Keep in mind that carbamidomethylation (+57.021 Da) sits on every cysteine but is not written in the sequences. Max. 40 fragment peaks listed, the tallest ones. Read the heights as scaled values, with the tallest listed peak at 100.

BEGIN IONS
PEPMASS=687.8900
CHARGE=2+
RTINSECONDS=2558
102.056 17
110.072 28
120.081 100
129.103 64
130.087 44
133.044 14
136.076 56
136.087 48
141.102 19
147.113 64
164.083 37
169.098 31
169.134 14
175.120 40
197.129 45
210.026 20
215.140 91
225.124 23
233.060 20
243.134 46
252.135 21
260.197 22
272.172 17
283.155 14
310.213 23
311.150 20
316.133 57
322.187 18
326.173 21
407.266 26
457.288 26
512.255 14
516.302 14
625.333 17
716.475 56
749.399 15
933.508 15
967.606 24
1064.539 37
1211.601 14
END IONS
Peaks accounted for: 102.056 a1 | 120.081 F immonium | 129.103 y1-H2O | 130.087 y1-NH3 | 141.102 int. PA-CO | 147.113 y1 | 169.098 int. PA | 169.134 int. PV-CO | 197.129 int. PV | 215.140 a2 | 225.124 b2-H2O | 243.134 b2 | 260.197 y2 | 310.213 int. PVI | 316.133 int. PAM(+15.99) | 326.173 b3-H2O | 407.266 y3 | 512.255 int. PAM(+15.99)PV | 516.302 y9++ | 716.475 y6 | 967.606 y9-CH4SO
Shortlist:
1) ELTPAM(+15.99)PVIFIK | 99%
Modified residues: oxidation on M6; Monoisotopic mass: 1373.7629 Da; Mass error: +1.9 ppm; Backbone bonds with an ion: 6 of 11; Protein: Dynein axonemal heavy chain 17 (DNAH17, Q9UFH2); Residues: 4398-4409; Observed mass: 1373.765 Da; Residues the ladder does not order: E1-L2, P4-M6, P7-I9

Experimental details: Species: Homo sapiens. Sample details: material: ejaculated spermatozoa. The proteins were cleaved with trypsin. Acquired with HCD fragmentation.